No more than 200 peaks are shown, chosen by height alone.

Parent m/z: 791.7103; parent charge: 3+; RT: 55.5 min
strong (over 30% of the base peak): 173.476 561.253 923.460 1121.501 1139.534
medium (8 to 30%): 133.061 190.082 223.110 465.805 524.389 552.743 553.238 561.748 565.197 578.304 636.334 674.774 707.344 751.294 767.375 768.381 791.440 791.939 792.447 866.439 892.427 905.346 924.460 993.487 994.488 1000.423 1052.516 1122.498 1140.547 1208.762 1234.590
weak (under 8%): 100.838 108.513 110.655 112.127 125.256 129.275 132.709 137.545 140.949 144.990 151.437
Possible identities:
1. NAAHALENANDISEGVMNDFLK [0.90]
Mods: none
Chemical formula: C100H157N29O36S
Calculated monoisotopic mass: 2372.1067 Da
Explained intensity: 49%
Source protein: Nucleolar protein 56 (nop56, B6K2A9)
Observed mass: 2372.109 Da
Order not shown by the fragments: N1-L6, N8-A9, N10-D11, N18-K22
Annotation:
923.460  y8
1139.534  y10
1121.501  b11
561.253  b11^2
1140.547  y10+i
767.375  y6
1122.498  b11+i
636.334  y5
1052.516  y9
768.381  y6+i
892.427  b9
707.344  b7
924.460  y8+i
578.304  b6
866.439  y7
1234.590  b12
552.743  b11-17^2

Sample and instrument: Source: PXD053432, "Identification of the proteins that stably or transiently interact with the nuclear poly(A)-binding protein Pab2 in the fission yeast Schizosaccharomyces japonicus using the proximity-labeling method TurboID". Derived from Schizosaccharomyces japonicus. The sample: material: vegetative cells; genotype: Pab2-TurboID fusion; treatment: bait: Pab2-TurboID proximity labeling; extract: streptavidin enrichment of biotinylated proteins. Protease for the digest: trypsin. Spectra were recorded on Orbitrap Fusion using HCD fragmentation.